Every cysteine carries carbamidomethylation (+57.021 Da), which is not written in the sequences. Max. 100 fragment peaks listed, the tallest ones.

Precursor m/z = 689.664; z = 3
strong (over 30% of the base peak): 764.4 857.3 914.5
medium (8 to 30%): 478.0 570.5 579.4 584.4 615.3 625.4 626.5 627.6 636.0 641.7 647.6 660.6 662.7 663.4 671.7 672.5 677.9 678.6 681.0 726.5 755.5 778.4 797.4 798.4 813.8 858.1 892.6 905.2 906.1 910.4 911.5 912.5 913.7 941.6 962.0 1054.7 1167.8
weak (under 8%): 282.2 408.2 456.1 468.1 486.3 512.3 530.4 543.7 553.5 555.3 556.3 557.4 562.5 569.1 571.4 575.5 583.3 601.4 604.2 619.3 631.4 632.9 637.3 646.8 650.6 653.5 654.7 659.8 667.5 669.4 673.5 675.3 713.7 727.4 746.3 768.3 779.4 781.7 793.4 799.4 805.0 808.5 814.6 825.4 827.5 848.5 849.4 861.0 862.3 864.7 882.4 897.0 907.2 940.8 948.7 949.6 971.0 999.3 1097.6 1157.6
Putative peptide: WCK[Label:13C(6)15N(2)]PNYNSVIATFCYK[Label:13C(6)15N(2)] [confident]
Modifications: a heavy SILAC label on K3 and a heavy SILAC label on K16
Theoretical neutral mass: 2065.9725 Da
Explained intensity: 21%
Bonds covered: 7 of 15
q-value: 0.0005
Protein's organism: Staphylococcus aureus
Assigned peaks: 478.0 = y(3), 579.4 = b(9)++, 625.4 = y(4), 636.0 = b(10)++, 671.7 = b(11)++, 726.5 = y(5), 727.4 = y(5) 13C, 797.4 = y(6), 798.4 = y(6) 13C, 857.3 = b(6), 861.0 = y(14)++, 910.4 = y(7), 911.5 = y(7) 13C, 1157.6 = b(9)

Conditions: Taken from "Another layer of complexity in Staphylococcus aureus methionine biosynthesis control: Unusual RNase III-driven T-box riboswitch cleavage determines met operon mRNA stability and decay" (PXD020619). Sample source (organism): Staphylococcus aureus subsp. aureus str. Newman. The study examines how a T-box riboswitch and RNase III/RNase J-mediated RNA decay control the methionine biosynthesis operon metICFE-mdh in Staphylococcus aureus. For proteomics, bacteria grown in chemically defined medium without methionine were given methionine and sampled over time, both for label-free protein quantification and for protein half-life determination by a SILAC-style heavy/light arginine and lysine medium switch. The digestion used trypsin. Fragmentation was carried out by CID. Low-resolution MS/MS; allow 0.5 m/z on fragment masses.